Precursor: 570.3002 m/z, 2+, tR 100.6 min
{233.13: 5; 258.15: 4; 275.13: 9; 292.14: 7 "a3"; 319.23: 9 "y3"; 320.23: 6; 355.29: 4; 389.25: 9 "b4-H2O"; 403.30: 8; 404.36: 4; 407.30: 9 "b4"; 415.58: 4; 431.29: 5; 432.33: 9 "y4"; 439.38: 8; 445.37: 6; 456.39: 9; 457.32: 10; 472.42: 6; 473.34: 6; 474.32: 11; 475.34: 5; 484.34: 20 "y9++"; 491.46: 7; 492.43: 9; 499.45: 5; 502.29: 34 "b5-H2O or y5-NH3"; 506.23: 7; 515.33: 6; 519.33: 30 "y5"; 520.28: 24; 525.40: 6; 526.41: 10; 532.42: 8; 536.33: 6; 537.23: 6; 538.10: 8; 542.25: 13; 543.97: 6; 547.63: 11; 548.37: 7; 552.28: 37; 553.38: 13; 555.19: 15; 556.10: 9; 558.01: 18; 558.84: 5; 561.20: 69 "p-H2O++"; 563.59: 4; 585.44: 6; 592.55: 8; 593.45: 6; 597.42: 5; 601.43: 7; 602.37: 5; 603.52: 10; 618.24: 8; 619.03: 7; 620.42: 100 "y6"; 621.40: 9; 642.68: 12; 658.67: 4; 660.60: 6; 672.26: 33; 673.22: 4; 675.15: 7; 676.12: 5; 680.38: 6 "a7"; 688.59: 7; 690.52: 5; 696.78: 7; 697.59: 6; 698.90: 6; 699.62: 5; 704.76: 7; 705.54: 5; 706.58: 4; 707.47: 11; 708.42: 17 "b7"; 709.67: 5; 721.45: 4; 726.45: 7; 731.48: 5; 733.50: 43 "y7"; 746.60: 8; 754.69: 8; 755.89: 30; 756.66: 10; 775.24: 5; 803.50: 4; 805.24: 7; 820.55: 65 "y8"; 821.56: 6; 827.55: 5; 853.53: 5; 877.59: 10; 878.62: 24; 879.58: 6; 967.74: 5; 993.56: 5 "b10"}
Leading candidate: N(+0.98)GFSITSLTAK
Est. probability: 99%
Modifications: deamidation on N1
Calculated mass: 1138.5870 Da
Error: -1.0 ppm
Matched intensity: 38%
Cleavages seen: 8 of 10
Protein: Uncharacterized HTH-type transcriptional regulator YdhC (ydhC, O05494)
Residues: 70-80
Neutral mass: 1138.586 Da
Stretches of unproven order: N1-G2, T9-A10

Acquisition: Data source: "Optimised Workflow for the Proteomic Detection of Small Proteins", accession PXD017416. The specimen is from Bacillus subtilis subsp. subtilis str. 168. The sample: strain: 168 trp+; material: cells; extract: trypsin digest; method: LTQ Orbitrap Elite, CID. The enzyme used for digestion was trypsin. Fragmentation by CID. Fragment m/z values are accurate only to about 0.5.